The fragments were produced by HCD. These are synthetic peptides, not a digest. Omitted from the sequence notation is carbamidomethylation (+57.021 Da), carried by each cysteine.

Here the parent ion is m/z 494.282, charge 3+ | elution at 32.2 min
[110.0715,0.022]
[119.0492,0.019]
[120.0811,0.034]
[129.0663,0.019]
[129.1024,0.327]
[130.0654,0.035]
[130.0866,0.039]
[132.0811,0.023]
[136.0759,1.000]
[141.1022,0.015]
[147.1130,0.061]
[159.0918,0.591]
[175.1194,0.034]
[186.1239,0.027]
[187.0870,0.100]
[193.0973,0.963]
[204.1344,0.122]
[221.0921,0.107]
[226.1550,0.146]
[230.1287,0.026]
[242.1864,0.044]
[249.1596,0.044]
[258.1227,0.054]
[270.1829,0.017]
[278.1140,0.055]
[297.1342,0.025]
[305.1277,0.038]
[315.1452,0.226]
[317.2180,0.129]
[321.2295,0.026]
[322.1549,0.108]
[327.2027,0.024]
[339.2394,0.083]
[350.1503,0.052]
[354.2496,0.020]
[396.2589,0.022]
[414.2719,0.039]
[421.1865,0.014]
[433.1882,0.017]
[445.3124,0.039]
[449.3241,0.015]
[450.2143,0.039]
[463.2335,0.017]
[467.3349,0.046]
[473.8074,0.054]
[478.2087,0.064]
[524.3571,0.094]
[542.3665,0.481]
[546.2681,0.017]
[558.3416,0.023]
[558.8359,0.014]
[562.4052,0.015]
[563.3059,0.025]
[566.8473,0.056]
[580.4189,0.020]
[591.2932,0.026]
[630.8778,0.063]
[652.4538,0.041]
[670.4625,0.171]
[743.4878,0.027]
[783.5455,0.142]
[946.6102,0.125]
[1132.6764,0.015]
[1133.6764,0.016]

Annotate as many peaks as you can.
internal GA = 129.0663; y1-H2O = 129.1024; y1-NH3 = 130.0866; imm. Y = 136.0759; y1 = 147.1130; imm. W = 159.0918; y2-H2O = 186.1239; a2 = 193.0973; y2 = 204.1344; b2 = 221.0921; internal KP = 226.1550; internal AW-CO = 230.1287; internal LK = 242.1864; internal AW = 258.1227; b3 = 278.1140; internal GAW = 315.1452; y3 = 317.2180; internal WY-CO = 322.1549; internal LKP = 339.2394; internal WY = 350.1503; internal KPK = 354.2496; internal PKLG = 396.2589; internal AWY = 421.1865; y4 = 445.3124; internal WYL = 463.2335; internal LKPK = 467.3349; y8++ = 473.8074; internal YGAW = 478.2087; y5 = 542.3665; y9++ = 566.8473; y11++ = 630.8778; y6 = 670.4625; y7 = 783.5455; y8 = 946.6102

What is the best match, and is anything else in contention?
GYGAWYLKPKLGK
Reliability: 99%
Lower-ranked matches: none close

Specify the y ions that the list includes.
y1, y2, y3, y4, y5, y6, y7, y8, y9 and y11.